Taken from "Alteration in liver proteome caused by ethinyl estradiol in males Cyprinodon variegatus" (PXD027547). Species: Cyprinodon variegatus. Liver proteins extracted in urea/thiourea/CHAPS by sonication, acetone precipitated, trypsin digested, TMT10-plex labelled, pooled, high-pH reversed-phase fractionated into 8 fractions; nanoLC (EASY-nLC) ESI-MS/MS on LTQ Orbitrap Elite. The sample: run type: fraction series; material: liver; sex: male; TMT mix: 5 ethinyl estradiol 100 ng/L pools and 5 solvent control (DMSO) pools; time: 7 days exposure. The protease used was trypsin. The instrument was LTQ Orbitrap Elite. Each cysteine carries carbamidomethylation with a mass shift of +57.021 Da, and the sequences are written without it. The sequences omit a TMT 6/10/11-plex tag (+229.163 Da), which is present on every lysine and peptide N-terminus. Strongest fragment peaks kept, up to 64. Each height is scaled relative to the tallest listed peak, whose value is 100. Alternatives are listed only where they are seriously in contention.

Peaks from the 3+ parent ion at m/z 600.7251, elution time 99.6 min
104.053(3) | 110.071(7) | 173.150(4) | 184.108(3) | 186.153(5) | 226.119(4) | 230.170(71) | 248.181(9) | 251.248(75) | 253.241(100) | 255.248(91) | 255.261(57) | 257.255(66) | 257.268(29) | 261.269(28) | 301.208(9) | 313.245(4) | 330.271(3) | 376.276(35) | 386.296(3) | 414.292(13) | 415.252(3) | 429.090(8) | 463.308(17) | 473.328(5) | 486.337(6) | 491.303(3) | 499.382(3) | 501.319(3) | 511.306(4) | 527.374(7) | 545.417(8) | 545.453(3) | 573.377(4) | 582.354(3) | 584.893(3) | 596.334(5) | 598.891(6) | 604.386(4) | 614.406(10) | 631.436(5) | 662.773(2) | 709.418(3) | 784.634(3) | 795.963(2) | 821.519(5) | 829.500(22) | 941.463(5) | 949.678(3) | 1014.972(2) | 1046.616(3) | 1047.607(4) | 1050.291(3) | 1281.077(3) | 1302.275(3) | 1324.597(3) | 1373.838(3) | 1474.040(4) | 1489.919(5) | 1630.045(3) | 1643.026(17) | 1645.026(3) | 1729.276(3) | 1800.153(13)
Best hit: ALISKPQLDK - 90%
Theoretical neutral mass: 1799.1489 Da; Mass error: +2.5 ppm; Intensity explained: 25%; Backbone bonds with an ion: 8 of 9; Protein: Aldehyde dehydrogenase 9 family, member A1a, tandem duplicate 2 (A0A3Q2CWT6); Location: 340-349; Precursor neutral mass: 1799.153 Da; Cleavage: one end was not made by the enzyme
Annotated peaks:
230.170,cleaved tag
301.208,b1
376.276,y1
386.296,a2
414.292,b2
415.252,y5 2+
486.337,b5 2+
491.303,y2
499.382,a3
527.374,b3
598.891,b7 2+
604.386,y3
614.406,b4
829.500,y5
1800.153,prec